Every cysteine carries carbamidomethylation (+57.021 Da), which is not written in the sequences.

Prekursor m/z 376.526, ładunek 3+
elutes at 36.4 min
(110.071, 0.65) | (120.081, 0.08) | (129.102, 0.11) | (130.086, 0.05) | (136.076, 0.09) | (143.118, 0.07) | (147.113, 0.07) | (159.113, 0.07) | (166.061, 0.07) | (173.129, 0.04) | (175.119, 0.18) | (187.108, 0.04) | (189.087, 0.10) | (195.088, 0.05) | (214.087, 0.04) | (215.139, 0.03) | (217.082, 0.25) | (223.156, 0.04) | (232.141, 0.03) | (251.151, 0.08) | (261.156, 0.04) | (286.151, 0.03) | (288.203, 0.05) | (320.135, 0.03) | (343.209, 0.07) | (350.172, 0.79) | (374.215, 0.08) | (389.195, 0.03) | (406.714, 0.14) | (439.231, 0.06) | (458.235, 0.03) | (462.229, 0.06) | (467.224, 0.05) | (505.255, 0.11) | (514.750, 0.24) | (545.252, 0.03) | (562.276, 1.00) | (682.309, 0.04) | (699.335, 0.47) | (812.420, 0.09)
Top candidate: VSEIHGMAQR
Posterior probability: 0.99
Cleavages seen: 8 of 9
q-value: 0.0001
From protein: Indolepyruvate oxidoreductase subunit beta (GQ588_01075, A0A857DF87)
Location: 37-46
Protein's organism: Dehalobacter restrictus
Measured neutral mass: 1126.556 Da
Order taken from the database: A8-Q9
Assigned peaks:
* 175.119 = y(1)
* 374.215 = y(3)
* 505.255 = y(4)
* 562.276 = y(5)
* 699.335 = y(6)
* 350.172 = y(6) 2+
* 812.420 = y(7)
* 406.714 = y(7) 2+
* 514.750 = y(9) 2+
* 187.108 = b(2)
* 286.151 = y(2)-NH3
* 545.252 = y(5)-NH3
* 682.309 = y(6)-NH3
* 462.229 = y(8)-H2O 2+
* 159.113 = a(2)
* 189.087 = internal SE-CO
* 195.088 = internal HG
* 217.082 = internal SE
* 223.156 = internal IH-CO
* 251.151 = internal IH
* 467.224 = internal SEIH
* 110.071 = immonium H

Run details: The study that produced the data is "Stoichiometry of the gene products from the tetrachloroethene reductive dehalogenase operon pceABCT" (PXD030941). The sample analysed here came from Dehalobacter restrictus. The proteins were cleaved with trypsin. For these measurements the instrument was Orbitrap Exploris 480 and fragmentation was done by HCD.